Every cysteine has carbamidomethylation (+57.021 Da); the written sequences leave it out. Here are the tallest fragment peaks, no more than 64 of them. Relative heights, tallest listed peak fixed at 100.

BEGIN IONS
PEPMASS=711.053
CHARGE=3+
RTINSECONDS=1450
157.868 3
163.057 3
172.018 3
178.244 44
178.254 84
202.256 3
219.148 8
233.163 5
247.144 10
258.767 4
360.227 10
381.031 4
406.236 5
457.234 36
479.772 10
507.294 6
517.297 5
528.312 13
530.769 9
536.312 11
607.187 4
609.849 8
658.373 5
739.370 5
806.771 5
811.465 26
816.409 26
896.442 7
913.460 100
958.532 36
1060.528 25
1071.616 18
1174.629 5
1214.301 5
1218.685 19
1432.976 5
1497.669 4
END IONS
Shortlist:
1) KGTVAAPSVFIFPPSDEQLK (0.90)
Calculated mass: 2130.1361 Da; Matched intensity: 68%; Organism: Homo sapiens; Neutral mass: 2130.137 Da; Cleavage: one end was not made by the enzyme; Order not shown by the fragments: K1-A6, P7-V9, P14-D16, E17-K20
Labelled peaks: 517.297 [y4] | 816.409 [y7] | 913.460 [y8] | 457.234 [y8^2] | 1060.528 [y9] | 530.769 [y9^2] | 528.312 [b6] | 811.465 [b9] | 406.236 [b9^2] | 958.532 [b10] | 479.772 [b10^2] | 1071.616 [b11] | 536.312 [b11^2] | 1218.685 [b12] | 609.849 [b12^2] | 658.373 [b13^2] | 896.442 [y8-17] | 219.148 [int(VF-28)] | 247.144 [int(VF)] | 360.227 [int(VFI)] | 507.294 [int(VFIF)]

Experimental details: Species of origin: Homo sapiens. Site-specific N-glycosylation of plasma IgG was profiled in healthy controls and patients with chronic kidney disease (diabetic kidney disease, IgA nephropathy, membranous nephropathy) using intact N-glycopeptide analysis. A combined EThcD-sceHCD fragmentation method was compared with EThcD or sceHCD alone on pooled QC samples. Recorded for this sample: material: blood plasma IgG; clinical group: healthy control. The digest was prepared with trypsin. MS instrument: Orbitrap Fusion Lumos | fragmentation: HCD.